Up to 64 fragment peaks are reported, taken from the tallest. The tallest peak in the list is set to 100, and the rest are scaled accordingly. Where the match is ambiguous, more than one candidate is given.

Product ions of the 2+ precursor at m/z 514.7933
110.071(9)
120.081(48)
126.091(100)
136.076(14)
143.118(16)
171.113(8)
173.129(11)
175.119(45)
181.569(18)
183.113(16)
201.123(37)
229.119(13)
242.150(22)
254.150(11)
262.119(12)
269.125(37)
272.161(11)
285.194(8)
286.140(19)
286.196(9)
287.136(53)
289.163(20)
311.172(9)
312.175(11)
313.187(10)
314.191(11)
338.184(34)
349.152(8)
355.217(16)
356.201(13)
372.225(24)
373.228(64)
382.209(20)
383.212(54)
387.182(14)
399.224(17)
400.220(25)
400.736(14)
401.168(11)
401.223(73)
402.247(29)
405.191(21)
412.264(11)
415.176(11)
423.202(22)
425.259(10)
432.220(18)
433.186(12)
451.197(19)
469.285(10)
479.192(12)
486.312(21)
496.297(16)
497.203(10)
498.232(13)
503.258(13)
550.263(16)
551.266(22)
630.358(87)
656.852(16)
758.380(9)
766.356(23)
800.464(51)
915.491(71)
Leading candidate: LDK(ac)DIINR
Est. probability: 99%
Calculated mass: 1027.5662 Da | Precursor error: +5.7 ppm | Share of listed intensity explained: 34% | Protein match: DNA mismatch repair protein MSH3 (MSH3, P25336) | Position in protein: 963-970 | Organism: Saccharomyces cerevisiae
Marked peaks: 175.119 [y1], 289.163 [y2], 402.247 [y3], 630.358 [y5], 800.464 [y6], 400.736 [y6++], 915.491 [y7], 229.119 [b2], 399.224 [b3], 201.123 [a2], 401.168 [internal DK(ac)D], 126.091 [K(ac)-NH3 immonium], 143.118 [K(ac) immonium]

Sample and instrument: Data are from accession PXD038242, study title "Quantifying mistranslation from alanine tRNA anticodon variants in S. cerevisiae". The sample was taken from Saccharomyces cerevisiae. The study measures how much alanine is wrongly incorporated into yeast proteins when cells express one of 57 alanine tRNAs with altered anticodons. Each strain carries a single-copy plasmid with one tRNA variant under doxycycline induction, and the proteome is analysed by LC-MS/MS to detect substitutions of the codon-specified amino acid by alanine. Conditions of this sample: material: cells; medium: medium lacking leucine and uracil. Enzymatic digestion was performed using trypsin. Fragment spectra were generated by HCD and measured on Orbitrap Eclipse.